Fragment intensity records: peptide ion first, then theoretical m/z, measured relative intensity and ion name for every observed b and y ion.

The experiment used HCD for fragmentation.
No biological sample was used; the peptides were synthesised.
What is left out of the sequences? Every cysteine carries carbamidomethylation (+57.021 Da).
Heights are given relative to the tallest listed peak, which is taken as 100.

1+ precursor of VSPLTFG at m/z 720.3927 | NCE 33
187.108	11	b2
223.108	27	y2
284.160	15	b3
324.155	57	y3
397.245	15	b4
437.239	5	y4
498.292	12	b5
534.292	100	y5
621.324	5	y6
645.361	5	b6

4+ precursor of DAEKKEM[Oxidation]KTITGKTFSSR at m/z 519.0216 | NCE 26
299.153	33	y5^2
349.183	67	y3
492.929	100	b13^3
496.251	67	y4
498.777	33	y9^2
526.612	67	b14^3
586.657	33	y15^3
597.299	67	y5
629.672	67	y16^3
738.890	100	b13^2

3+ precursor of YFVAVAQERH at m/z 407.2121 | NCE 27
156.077	59	y1
156.593	1	y2^2
285.143	6	y4^2
311.139	44	b2
312.178	12	y2
320.662	40	y5^2
370.196	58	y6^2
405.714	79	y7^2
410.207	6	b3
441.220	21	y3
455.249	71	y8^2
481.245	5	b4
528.783	23	y9^2
569.279	39	y4
640.316	100	y5
739.385	42	y6
810.422	48	y7

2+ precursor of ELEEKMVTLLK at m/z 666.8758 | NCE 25
147.113	100	y1
243.134	41	b2
260.197	49	y2
372.177	17	b3
474.329	36	y4
481.291	9	y8^2
501.219	10	b4
545.812	55	y9^2
573.397	13	y5
602.354	56	y10^2
704.438	55	y6
832.532	39	y7
859.423	10	b7
960.471	9	b8
961.575	54	y8
1073.555	12	b9
1090.618	51	y9
1186.639	34	b10

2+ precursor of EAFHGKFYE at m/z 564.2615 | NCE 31
148.060	72	y1
201.087	60	b2
311.124	89	y2
390.687	97	y6^2
464.222	61	y7^2
485.214	25	b4
490.735	30	b8^2
499.740	29	y8^2
542.236	13	b5
586.287	19	y4
643.309	84	y5
670.331	31	b6
780.367	100	y6
817.399	34	b7
927.436	27	y7
980.462	16	b8